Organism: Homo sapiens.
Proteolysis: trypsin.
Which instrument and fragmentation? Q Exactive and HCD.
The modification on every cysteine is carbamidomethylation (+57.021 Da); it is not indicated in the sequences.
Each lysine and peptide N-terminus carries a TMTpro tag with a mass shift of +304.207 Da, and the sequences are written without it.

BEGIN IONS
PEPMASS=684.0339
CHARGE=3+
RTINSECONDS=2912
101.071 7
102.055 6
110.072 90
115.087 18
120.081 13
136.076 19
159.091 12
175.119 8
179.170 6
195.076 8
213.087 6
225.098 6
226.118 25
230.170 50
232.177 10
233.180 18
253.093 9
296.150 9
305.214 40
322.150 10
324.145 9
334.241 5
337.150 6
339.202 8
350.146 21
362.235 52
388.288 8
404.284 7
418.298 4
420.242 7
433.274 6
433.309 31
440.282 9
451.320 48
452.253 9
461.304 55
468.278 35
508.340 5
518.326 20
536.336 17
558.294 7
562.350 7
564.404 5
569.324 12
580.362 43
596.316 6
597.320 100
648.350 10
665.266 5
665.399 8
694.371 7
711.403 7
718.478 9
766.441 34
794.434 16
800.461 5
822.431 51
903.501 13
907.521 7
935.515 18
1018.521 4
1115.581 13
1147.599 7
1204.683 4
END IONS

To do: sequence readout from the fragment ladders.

The precursor at m/z 684.0339, charge 3+, has a neutral mass of 2049.080 Da.

y ladder, read from the C-terminal end, beginning with water plus a proton (19.018):
y1 451.320: +432.302 = K(+304.21)
y2 580.362: +129.042 = E
y3 766.441: +186.079 = W
y4 903.501: +137.060 = H
y5 1018.521: +115.020 = D
y6 1115.581: +97.060 = P
Difference between MH+ and the last y ion: 934.51 = unidentified residues

b series from the N-terminal end, starting value H+ (1.007):
b1 468.278: +467.271 = Y with the terminal +304.21
b2 597.320: +129.042 = E
b3 694.371: +97.051 = P
b4 822.431: +128.060 = Q
b5 935.515: +113.084 = L/I
b7 1147.599: +212.084 = maybe D + P; order not shown

YEPQLPDHWEK is the matched peptide, and its calculated mass is 2049.082 Da. Caveat: nothing in these steps tells L from I.

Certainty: 0.99
Fragment ions: 101.071 (immonium Q) | 102.055 (immonium E) | 110.072 (immonium H) | 136.076 (immonium Y) | 159.091 (immonium W) | 213.087 (internal-PD) | 225.098 (internal-DH-28) | 226.118 (internal-PQ) | 253.093 (internal-DH) | 296.150 (internal-HW-28) | 305.214 (whole tag) | 324.145 (internal-HW) | 339.202 (internal-PQL) | 350.146 (internal-PDH) | 433.309 (y1-18) | 440.282 (a1) | 451.320 (y1) | 452.253 (y4^2) | 468.278 (b1) | 558.294 (y6^2) | 562.350 (y2-18) | 569.324 (a2) | 580.362 (y2) | 597.320 (b2) | 665.266 (internal-PDHWE) | 694.371 (b3) | 766.441 (y3) | 794.434 (a4) | 822.431 (b4) | 903.501 (y4) | 907.521 (a5) | 935.515 (b5) | 1018.521 (y5) | 1115.581 (y6) | 1147.599 (b7)